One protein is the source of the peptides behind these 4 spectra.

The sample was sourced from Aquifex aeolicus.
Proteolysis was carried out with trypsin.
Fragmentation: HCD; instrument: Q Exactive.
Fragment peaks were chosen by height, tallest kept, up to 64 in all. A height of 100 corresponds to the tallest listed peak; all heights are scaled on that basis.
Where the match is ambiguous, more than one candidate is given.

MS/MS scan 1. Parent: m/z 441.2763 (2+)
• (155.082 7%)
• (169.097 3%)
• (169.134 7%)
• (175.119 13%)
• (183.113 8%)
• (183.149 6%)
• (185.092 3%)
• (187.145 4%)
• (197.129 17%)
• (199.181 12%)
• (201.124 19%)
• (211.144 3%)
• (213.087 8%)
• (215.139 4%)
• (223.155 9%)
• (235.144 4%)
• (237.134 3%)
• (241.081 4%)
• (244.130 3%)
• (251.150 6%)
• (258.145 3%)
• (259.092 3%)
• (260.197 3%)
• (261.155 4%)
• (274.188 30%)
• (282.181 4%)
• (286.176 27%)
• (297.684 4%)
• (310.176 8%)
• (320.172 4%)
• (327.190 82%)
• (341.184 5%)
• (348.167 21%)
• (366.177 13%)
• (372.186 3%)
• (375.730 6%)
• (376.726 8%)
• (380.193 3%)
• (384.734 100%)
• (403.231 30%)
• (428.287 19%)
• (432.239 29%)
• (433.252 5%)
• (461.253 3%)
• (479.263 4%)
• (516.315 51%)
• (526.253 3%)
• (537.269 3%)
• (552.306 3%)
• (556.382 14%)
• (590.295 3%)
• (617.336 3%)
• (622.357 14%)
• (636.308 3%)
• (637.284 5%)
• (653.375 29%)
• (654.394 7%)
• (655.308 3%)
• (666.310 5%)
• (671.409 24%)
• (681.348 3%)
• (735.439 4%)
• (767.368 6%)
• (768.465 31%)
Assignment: LPDKPAIK, 99%
Peak assignments:
183.149,a(2)
211.144,b(2)
260.197,y(2)
282.181,int(PAI)
341.184,int(PDK)
375.730,y(7)-H2O++
384.734,y(7)++
428.287,y(4)
556.382,y(5)
622.357,b(6)
671.409,y(6)
735.439,b(7)
768.465,y(7)
Probably co-isolated: EVHIEVR (2+), giving y(1) 175.119, y(2) 274.188, b(3) 366.177, y(3) 403.231, b(4) 479.263, y(4) 516.315, y(5) 653.375

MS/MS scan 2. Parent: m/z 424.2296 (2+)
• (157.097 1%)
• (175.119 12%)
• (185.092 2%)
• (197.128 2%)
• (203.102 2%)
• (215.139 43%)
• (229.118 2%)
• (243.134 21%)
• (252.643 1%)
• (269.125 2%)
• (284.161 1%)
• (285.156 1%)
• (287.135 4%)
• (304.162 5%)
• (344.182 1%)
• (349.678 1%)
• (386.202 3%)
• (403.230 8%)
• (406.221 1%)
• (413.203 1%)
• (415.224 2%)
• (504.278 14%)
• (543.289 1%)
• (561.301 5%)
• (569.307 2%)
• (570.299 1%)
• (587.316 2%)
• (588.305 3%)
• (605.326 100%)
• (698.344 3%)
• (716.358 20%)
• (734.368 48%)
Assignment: IETTVER, 99%
Peak assignments:
175.119,y(1)
185.092,int(TT-H2O)
203.102,int(TT)
215.139,a(2)
229.118,int(VE)
243.134,b(2)
252.643,y(4)++
287.135,y(2)-NH3
304.162,y(2)
344.182,b(3)
386.202,y(3)-NH3
403.230,y(3)
415.224,parent-H2O++
504.278,y(4)
587.316,y(5)-H2O
588.305,y(5)-NH3
605.326,y(5)
716.358,y(6)-H2O
734.368,y(6)

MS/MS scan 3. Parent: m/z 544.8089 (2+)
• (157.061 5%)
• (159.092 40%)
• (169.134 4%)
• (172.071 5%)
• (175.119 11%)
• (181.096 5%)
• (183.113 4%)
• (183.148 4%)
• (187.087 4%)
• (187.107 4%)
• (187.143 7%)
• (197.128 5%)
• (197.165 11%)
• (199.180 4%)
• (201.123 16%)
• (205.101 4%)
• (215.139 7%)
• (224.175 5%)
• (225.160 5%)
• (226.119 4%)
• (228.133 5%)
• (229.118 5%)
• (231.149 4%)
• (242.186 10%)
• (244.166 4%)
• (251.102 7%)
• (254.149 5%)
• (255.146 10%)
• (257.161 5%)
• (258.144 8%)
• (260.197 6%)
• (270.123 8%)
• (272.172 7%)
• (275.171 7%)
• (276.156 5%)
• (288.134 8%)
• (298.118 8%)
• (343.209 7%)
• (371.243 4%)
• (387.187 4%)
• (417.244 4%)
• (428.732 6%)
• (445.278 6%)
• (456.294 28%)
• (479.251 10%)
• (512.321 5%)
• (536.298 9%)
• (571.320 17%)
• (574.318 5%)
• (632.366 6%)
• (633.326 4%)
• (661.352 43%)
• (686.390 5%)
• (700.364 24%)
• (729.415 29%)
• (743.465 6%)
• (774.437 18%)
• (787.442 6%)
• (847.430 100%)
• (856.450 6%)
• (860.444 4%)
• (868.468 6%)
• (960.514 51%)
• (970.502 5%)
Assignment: KLFEDIAPR, 99%
Peak assignments:
175.119,y(1)
201.123,int(DI-CO)
224.175,b(2)-H2O
225.160,b(2)-NH3
229.118,int(DI)
242.186,b(2)
255.146,y(2)-NH3
272.172,y(2)
343.209,y(3)
371.243,b(3)-H2O
456.294,y(4)
536.298,parent-NH3++
571.320,y(5)
633.326,b(5)
700.364,y(6)
847.430,y(7)
960.514,y(8)

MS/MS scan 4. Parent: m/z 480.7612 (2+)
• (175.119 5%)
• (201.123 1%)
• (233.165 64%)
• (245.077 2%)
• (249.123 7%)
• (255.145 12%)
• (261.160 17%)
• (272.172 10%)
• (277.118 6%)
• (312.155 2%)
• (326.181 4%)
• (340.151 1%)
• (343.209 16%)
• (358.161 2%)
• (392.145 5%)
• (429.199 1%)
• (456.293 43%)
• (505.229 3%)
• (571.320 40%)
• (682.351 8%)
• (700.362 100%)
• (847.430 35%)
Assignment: LFEDIAPR, 99%
Peak assignments:
175.119,y(1)
233.165,a(2)
245.077,int(ED)
249.123,int(FE-CO)
255.145,y(2)-NH3
261.160,b(2)
272.172,y(2)
277.118,int(FE)
326.181,y(3)-NH3
340.151,int(EDI-H2O)
343.209,y(3)
358.161,int(EDI)
392.145,int(FED)
429.199,int(EDIA)
456.293,y(4)
505.229,b(4)
571.320,y(5)
682.351,y(6)-H2O
700.362,y(6)
847.430,y(7)

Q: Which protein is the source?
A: Large ribosomal subunit protein bL17 (rplQ, O66482).

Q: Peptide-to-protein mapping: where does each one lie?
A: IETTVER (34-40), LPDKPAIK (70-77), KLFEDIAPR (78-86), LFEDIAPR (79-86).

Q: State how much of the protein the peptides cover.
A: Coverage 20% (24/118 residues).